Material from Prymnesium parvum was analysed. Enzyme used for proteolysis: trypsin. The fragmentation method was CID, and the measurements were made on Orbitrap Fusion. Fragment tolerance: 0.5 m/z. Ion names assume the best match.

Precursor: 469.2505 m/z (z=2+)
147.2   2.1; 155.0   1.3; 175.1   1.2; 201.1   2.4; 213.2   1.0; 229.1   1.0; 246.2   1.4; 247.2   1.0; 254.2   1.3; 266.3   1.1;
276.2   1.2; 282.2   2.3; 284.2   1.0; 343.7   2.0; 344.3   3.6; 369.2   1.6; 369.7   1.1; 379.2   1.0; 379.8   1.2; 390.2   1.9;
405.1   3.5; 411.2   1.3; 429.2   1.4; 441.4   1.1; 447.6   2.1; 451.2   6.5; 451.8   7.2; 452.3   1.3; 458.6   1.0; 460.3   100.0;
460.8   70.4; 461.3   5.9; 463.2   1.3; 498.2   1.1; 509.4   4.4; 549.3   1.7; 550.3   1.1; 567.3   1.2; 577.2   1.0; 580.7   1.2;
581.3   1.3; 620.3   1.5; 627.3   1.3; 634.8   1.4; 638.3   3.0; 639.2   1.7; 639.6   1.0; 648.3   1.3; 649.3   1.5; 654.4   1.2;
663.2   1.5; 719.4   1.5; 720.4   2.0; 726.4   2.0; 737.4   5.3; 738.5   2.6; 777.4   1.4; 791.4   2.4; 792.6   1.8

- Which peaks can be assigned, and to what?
  147.2 -> y1, 201.1 -> b2, 282.2 -> b3-H2O, 460.3 -> precursor-H2O++, 509.4 -> y4, 638.3 -> y5, 737.4 -> y6, 738.5 -> y6 isotope, 791.4 -> b7

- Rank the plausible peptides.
  EAVESFKK
Conf.: firm, 99%

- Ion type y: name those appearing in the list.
  y1, y4, y5 and y6.